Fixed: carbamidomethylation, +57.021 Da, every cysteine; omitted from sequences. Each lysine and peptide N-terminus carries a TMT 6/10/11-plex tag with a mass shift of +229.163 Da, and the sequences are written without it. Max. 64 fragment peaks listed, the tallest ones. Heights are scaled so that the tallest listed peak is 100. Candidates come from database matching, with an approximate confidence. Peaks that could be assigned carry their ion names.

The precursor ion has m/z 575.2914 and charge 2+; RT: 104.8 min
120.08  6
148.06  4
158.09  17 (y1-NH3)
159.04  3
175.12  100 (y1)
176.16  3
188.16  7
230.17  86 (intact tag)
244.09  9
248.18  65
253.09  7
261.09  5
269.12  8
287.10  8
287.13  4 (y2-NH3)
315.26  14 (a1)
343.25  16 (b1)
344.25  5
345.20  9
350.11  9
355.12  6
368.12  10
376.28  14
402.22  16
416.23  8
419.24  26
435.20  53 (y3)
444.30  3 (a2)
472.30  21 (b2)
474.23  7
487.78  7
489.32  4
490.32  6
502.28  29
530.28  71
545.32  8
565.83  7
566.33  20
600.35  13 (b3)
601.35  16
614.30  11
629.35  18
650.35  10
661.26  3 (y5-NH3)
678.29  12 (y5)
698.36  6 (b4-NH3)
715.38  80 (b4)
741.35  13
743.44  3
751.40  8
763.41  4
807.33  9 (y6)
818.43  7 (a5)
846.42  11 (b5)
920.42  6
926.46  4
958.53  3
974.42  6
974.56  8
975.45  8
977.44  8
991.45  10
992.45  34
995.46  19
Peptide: LEQDMER [confident]
Modified residues: only the fixed ones; Theoretical neutral mass: 1148.5699 Da; Precursor error: -1.4 ppm; Cleavages seen: 6 of 6; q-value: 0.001; Source protein: Zinc finger CCCH domain-containing protein 15 (ZC3H15, Q8WU90); Location: 270-276; Residues whose order the peaks leave open: none

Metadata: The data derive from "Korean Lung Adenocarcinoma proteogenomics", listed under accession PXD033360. The material is from Homo sapiens. Recorded for this sample: material: lung tissue; clinical group: never-smoker lung adenocarcinoma without EGFR or ALK alteration; extract: tryptic peptides, high-pH reversed-phase fraction, global proteome; fraction: 12. Digested with trypsin. MS instrument: Q Exactive | fragmentation: HCD.